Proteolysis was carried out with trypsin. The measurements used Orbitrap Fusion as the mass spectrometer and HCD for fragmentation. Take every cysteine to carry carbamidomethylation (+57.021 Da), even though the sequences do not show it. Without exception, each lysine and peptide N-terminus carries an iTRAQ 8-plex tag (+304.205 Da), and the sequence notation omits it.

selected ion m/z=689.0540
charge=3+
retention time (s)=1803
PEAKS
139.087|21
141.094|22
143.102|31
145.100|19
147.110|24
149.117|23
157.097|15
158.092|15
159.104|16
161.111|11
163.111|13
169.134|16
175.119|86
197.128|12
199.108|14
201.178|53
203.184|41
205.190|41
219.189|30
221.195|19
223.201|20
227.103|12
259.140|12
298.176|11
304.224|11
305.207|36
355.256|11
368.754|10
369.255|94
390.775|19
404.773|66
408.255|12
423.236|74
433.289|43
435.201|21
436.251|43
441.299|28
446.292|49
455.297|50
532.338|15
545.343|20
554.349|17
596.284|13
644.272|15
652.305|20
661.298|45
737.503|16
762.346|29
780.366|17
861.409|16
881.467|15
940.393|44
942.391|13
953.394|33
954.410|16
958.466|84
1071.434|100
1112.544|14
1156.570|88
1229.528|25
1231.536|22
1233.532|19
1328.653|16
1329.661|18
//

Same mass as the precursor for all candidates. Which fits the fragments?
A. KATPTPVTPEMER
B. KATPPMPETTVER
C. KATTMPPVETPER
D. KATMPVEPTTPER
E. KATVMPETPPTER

Which one? A, KATPTPVTPEMER.

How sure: 99%
What each peak is:
ion	m/z
y1-NH3	158.092
y1	175.119
int TPV	298.176
b1++	369.255
b2++	404.773
y3	435.201
b3-H2O++	446.292
b3++	455.297
b5-H2O++	545.343
b5++	554.349
y5-NH3	644.272
y5	661.298
b1	737.503
y6	762.346
y7	861.409
y8	958.466
y10	1156.570
y12	1328.653
y12 iso1	1329.661